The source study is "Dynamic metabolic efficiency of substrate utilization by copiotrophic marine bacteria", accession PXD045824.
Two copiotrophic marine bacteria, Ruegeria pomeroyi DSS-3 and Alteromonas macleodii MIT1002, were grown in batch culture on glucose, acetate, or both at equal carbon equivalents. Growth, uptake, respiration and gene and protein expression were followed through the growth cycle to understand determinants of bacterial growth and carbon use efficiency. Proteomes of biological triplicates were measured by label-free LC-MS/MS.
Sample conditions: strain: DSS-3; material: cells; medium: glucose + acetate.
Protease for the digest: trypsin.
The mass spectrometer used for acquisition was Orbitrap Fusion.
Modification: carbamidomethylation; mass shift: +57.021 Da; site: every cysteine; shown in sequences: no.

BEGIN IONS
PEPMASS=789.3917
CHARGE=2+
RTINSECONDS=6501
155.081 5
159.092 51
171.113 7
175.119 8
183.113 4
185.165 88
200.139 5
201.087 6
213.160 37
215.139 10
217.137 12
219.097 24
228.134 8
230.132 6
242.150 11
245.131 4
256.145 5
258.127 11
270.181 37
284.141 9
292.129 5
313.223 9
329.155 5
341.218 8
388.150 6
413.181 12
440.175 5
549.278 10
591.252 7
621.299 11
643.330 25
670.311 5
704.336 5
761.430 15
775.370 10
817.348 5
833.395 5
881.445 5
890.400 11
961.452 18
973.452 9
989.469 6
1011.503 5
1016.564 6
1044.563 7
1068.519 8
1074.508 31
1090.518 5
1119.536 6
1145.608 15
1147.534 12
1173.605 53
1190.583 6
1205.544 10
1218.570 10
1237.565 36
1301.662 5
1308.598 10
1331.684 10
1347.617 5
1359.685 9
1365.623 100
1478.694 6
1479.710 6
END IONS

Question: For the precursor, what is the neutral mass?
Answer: M = (m/z − 1.00728) × 2 = 1576.769 Da.

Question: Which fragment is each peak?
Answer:
ion	m/z
immonium W	159.092
internal-LG	171.113
a(2)	185.165
y(2)-18	201.087
b(2)	213.160
y(2)	219.097
internal-LGA	242.150
internal-PW-28	256.145
b(3)	270.181
internal-PW	284.141
internal-GAY	292.129
a(4)	313.223
b(4)	341.218
internal-PWE	413.181
b(7)	761.430
y(6)	817.348
y(7)	973.452
a(9)	1016.564
b(9)	1044.563
y(8)	1074.508
a(10)	1145.608
b(10)	1173.605
y(9)	1237.565
y(10)	1308.598
a(11)	1331.684
y(11)-18	1347.617
b(11)	1359.685
y(11)	1365.623
y(12)	1478.694

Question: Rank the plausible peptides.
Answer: VLGAYTRPWEWAE
How sure: 0.99
Alternative assignments: none

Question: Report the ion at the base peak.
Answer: The ion y(11) gives the peak at m/z 1365.623; it corresponds to the last 11 residues (GAYTRPWEWAE), charge 1+.

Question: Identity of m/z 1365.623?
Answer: It is y(11) at m/z 1365.623: the last 11 residues (GAYTRPWEWAE), charge 1+.

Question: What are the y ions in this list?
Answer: y2, y6, y7, y8, y9, y10, y11 and y12.